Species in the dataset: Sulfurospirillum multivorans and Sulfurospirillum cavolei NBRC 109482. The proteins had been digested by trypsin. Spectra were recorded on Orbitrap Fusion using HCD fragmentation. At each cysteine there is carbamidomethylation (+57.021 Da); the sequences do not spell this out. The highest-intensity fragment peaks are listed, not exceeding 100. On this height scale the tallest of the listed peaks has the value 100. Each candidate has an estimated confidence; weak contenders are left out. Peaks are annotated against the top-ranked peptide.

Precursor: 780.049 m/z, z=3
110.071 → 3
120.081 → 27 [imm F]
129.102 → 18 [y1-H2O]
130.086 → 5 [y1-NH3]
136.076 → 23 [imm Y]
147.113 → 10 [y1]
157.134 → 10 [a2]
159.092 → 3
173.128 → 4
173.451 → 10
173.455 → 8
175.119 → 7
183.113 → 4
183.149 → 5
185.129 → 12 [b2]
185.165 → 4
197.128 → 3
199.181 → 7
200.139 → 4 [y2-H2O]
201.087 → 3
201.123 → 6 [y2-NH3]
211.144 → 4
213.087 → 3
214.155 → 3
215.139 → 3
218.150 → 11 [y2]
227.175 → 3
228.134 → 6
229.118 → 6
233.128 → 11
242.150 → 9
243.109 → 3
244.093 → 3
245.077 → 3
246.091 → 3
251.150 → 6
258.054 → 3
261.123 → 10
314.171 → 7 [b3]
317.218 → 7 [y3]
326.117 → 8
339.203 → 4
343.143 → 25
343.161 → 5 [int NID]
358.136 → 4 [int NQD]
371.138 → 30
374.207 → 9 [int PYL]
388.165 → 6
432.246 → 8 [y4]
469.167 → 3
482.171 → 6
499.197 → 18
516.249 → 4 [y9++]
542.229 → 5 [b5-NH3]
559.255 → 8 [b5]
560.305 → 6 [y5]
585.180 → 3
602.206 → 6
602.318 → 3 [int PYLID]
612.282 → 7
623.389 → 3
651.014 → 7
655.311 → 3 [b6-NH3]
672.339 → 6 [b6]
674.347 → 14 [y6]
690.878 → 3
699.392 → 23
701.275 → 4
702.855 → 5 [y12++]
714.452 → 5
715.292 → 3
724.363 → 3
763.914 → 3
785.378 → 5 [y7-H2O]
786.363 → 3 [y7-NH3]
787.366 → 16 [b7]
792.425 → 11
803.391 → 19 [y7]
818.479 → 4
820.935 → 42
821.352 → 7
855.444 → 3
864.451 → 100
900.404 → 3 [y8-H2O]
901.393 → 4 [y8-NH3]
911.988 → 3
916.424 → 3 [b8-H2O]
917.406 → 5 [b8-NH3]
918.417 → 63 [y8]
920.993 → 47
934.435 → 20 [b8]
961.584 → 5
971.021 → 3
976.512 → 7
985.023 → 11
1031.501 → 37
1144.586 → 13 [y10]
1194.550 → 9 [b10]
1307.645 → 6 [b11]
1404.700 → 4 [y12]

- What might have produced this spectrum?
    IAEMNIDFPYLIDENQDVAK 99%

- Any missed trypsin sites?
  None.

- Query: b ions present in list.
  b2, b3, b5, b6, b7, b8, b10 and b11.

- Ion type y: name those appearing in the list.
  y1, y2, y3, y4, y5, y6, y7, y8, y9, y10 and y12.